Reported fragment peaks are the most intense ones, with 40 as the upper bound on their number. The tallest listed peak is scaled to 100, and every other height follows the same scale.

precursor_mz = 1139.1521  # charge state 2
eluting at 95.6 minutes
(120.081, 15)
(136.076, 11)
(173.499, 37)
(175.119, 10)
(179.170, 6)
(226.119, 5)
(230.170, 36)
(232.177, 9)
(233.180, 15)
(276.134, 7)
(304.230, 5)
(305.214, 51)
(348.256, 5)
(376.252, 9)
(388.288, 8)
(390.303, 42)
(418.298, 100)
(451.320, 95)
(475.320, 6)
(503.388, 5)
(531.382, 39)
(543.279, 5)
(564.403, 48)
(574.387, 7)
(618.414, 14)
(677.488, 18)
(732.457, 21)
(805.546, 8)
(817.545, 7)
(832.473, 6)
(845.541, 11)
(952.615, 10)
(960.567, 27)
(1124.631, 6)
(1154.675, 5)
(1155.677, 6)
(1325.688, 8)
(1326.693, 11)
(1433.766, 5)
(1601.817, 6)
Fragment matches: imm F (120.081), imm Y (136.076), int. FQ (276.134), intact tag (305.214), a1 (390.303), b1 (418.298), y1 (451.320), a2 (503.388), b2 (531.382), y2 (564.403), b3 (618.414), y3 (677.488), b4 (732.457), y4 (805.546), a5 (817.545), b5 (845.541), y5 (952.615), b6 (960.567), y7 (1154.675), y7 M+1 (1155.677), b9 (1325.688), b9 M+1 (1326.693)
Ranking:
#1 (tmtpro)-IISNLDYSDFQIIK(tmtpro)	almost certain, 99%
Modifications: a TMTpro tag on the N-terminus and a TMTpro tag on K14
Chemical formula: C93[13C]14H171N19[15N]4O30
Theoretical neutral mass: 2276.2913 Da
Explained intensity: 75%
Cleavages seen: 12 of 13
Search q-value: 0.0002
Protein: acylphosphatase (Acyp1, A0A0G2K899)
Location: 201-214
Organism: Rattus norvegicus
Measured neutral mass: 2276.290 Da
Residues the ladder does not order: S8-D9

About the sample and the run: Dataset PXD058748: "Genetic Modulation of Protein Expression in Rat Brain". Material from Rattus norvegicus was analysed. The sample: material: whole brain. Protease: trypsin. How were the spectra acquired? On Orbitrap Fusion, using HCD.